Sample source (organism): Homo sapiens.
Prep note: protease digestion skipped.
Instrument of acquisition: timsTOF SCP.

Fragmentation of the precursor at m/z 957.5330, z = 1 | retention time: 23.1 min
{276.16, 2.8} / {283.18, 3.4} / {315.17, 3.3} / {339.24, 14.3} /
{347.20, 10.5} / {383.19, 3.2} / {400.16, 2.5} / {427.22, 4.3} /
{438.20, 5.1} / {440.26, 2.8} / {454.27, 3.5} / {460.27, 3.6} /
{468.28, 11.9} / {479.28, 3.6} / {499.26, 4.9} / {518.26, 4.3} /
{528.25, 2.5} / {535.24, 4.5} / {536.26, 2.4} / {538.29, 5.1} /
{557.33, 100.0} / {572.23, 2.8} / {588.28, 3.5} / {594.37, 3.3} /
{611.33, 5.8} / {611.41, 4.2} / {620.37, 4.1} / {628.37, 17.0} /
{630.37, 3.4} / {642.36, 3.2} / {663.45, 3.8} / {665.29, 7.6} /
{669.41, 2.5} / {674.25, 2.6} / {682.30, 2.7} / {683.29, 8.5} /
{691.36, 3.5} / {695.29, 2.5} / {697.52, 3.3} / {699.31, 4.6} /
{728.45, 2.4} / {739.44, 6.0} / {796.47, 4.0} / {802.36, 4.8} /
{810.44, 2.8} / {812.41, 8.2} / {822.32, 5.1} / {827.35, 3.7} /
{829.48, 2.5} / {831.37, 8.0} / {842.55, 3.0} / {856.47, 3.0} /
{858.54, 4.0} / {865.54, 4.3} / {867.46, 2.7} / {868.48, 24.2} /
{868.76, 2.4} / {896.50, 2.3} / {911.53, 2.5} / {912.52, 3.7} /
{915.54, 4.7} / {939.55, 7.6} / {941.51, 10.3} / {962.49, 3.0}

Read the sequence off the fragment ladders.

Precursor (1+) at m/z 957.5330: neutral mass 956.526 Da.

From the C-terminus, the y series, with water plus one proton (19.018) as its origin:
y? 347.20: +328.18 = unidentified residues
y? 460.27: +113.07 = L/I
y? 557.33: +97.06 = P
y? 628.37: +71.04 = A
y? 856.47: +228.10 = maybe D + L/I, or E + V, or M + P, or N + N; order not shown
From the end of the y ladder to the whole peptide (MH+): 101.06 = T

The b ladder begins at 1.007 (a proton) and is read from the N-terminus:
b? 611.33: +610.32 = unidentified residues
b? 739.44: +128.11 = K
b? 868.48: +129.04 = E
Between the last b ion and the whole peptide (MH+ - H2O): 71.04 = A

Putting the steps together: T<gap 228.10>APLKEA. This is not a full sequence. Read L as L or I.

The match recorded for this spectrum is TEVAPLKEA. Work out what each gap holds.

EV accounts for the 228.10 gap (calc. 228.111).
The whole peptide comes to 956.518 Da, against 956.526 measured.

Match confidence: almost certain, 99%
Annotation: 557.33 = y(5); 868.48 = b(8); 628.37 = y(6); 339.24 = internal PLK; 468.28 = internal PLKE; 347.20 = y(3); 739.44 = b(7); 611.33 = b(6); 460.27 = y(4); 383.19 = b(4)-H2O; 856.47 = y(8)